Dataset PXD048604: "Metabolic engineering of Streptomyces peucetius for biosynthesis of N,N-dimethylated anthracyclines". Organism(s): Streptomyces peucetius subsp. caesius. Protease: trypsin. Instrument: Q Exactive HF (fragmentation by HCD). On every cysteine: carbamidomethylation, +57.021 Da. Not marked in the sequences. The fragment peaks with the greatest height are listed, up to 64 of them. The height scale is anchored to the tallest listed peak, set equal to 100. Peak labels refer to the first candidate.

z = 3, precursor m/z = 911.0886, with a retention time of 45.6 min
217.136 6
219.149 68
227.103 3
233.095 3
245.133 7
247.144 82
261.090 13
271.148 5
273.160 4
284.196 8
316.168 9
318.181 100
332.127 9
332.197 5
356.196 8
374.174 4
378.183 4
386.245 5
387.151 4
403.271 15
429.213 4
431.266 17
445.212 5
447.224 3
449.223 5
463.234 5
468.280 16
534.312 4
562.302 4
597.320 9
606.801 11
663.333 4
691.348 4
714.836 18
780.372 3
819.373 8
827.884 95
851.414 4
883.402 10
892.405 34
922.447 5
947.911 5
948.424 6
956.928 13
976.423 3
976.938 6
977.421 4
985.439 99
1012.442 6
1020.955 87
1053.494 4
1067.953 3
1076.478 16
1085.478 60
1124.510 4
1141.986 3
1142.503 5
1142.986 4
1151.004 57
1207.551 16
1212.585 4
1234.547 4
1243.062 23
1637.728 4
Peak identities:
y3: 468.280
y4: 597.320
y11: 1212.585
y11++: 606.801
y13++: 714.836
y15++: 827.884
y16++: 892.405
y17++: 956.928
y18++: 985.439
y19++: 1020.955
y20++: 1085.478
y21++: 1151.004
y22++: 1207.551
y23++: 1243.062
b2: 247.144
b3: 318.181
b4: 431.266
b5: 562.302
b6: 691.348
y6-NH3: 780.372
y7-NH3: 851.414
y8-NH3: 922.447
y9-NH3: 1053.494
y15-NH3: 1637.728
y15-NH3++: 819.373
y16-H2O++: 883.402
y19-NH3++: 1012.442
y20-H2O++: 1076.478
y21-H2O++: 1141.986
y23-NH3++: 1234.547
a2: 219.149
a4: 403.271
a5: 534.312
int LM-CO: 217.136
int EP: 227.103
int ME-CO: 233.095
int LM: 245.133
int ME: 261.090
int VAL: 284.196
int ALM: 316.168
int MEA: 332.127
int LME: 374.174
int EAGE: 387.151
int ALME: 445.212
Possible sequences:
  FVALMEAGEEPESEAAMAAAEEHRR: confident
Mass error: +2.3 ppm
Matched intensity: 91%
Bonds covered: 13 of 24
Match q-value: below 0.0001
Neutral mass: 2730.244 Da
Stretches of unproven order: F1-V2, P11-E12, S13-E14, A15-E21, H23-R25